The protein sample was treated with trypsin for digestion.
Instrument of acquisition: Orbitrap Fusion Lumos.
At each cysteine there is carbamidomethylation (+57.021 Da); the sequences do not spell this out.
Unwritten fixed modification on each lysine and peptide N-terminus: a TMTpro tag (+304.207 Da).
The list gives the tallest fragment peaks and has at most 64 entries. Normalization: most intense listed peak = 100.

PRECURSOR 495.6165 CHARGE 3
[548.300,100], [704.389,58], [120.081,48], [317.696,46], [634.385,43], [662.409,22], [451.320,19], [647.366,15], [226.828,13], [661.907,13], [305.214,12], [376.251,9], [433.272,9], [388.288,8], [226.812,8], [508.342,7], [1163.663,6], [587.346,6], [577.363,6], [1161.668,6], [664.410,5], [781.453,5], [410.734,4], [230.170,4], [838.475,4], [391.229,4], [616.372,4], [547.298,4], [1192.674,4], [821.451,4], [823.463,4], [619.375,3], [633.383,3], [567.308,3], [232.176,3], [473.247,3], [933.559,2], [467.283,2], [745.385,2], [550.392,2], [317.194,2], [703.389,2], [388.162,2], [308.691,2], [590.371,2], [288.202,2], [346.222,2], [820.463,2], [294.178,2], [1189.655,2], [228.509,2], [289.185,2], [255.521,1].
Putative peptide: AGDVGFGS(-18.01)GK
Match probability: 90%
Mods: dehydration on S8 | Molecular formula: C54[13C]14H107N13[15N]4O19 | Monoisotopic mass: 1483.8280 Da | Error: -0.2 ppm | Intensity explained: 74% | Source protein: Small ribosomal subunit protein uS5 (rpsE, Q6MJ29)
Peak annotations: 120.081 [immonium F]; 289.185 [y3++]; 305.214 [tag ion]; 308.691 [y4-H2O++]; 317.696 [y4++]; 376.251 [b1+]; 391.229 [y5++]; 410.734 [y6-H2O++]; 433.272 [b2+]; 451.320 [y1+]; 508.342 [y2+]; 548.300 [b3+]; 577.363 [y3+]; 616.372 [y4-H2O+]; 619.375 [a4+]; 634.385 [y4+]; 647.366 [b4+]; 704.389 [b5+]; 781.453 [y5+]; 820.463 [y6-H2O+]; 821.451 [y6-NH3+]; 838.475 [y6+]